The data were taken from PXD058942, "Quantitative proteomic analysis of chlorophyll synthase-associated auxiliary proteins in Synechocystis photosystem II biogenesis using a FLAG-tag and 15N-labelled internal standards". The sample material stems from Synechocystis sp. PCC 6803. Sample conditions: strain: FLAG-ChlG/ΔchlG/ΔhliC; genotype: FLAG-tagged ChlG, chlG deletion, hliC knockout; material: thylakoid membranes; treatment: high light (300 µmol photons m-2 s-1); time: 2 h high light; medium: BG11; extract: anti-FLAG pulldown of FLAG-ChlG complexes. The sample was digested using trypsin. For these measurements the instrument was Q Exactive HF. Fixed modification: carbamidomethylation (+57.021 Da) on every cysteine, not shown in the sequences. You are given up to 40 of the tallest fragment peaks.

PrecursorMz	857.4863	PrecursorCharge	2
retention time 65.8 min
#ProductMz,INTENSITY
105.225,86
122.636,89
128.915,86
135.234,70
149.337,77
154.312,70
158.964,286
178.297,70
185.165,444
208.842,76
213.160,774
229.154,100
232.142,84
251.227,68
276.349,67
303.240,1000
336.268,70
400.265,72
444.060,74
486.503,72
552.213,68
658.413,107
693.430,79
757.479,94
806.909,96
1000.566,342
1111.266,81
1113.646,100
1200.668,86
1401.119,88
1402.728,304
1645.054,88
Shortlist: {"VLVSDSIDQVGIDILK": "90%"}
Calculated mass: 1712.9560 Da; Explained intensity: 43%; Backbone bonds with an ion: 7 of 15; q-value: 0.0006
Annotated peaks: 185.165: a2, 213.160: b2, 658.413: y6, 757.479: y7, 1000.566: y9, 1113.646: y10, 1200.668: y11, 1402.728: y13